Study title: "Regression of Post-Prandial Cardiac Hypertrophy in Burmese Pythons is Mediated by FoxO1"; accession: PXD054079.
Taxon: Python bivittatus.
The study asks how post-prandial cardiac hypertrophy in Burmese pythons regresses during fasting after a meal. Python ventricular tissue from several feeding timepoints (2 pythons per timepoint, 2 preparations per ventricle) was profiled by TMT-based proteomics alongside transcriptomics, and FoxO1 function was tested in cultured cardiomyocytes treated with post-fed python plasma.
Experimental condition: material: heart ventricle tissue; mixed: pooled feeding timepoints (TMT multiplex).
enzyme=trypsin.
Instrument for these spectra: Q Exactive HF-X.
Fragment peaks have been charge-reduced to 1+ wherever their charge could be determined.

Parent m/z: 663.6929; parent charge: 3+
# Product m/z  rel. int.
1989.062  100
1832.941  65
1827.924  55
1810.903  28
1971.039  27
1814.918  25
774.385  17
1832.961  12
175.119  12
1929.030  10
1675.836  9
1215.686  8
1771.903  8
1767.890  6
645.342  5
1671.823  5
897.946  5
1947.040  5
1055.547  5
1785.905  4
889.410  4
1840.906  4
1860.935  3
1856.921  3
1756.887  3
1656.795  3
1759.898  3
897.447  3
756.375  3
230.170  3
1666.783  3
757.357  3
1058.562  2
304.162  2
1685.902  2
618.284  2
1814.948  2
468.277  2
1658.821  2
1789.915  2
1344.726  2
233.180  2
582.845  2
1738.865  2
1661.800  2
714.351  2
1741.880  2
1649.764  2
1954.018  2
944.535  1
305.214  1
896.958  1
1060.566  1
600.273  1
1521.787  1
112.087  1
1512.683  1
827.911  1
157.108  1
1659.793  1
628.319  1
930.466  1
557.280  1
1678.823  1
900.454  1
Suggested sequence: (tmtpro)-YK(tmtpro)AEDEANRER
Match confidence: fairly confident
Close rivals: -
Chemical formula: C72[13C]14H139N21[15N]4O28
Mass error: -0.2 ppm
Matched intensity: 34%
Cleavages seen: 6 of 10
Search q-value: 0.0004
Protein: Heat shock-related 70 kDa protein 2 (HSPA2, A0A9F2WGJ4)
Residues: 528-538
Taxon: Python bivittatus
Precursor neutral mass: 1988.057 Da
Order taken from the database: K2-E4, A7-R9
Interpreted peaks: 112.087 R-NH3 immonium | 157.108 y1-H2O | 175.119 y1 | 304.162 y2 | 305.214 whole tag | 468.277 b1 | 557.280 y4-NH3 | 628.319 y5-NH3 | 645.342 y5 | 756.375 y6-H2O | 757.357 y6-NH3 | 774.385 y6 | 889.410 y7 | 1215.686 b5 | 1344.726 b6 | 1521.787 y10 | 1685.902 b9 | 1814.948 b10 | 1989.062 p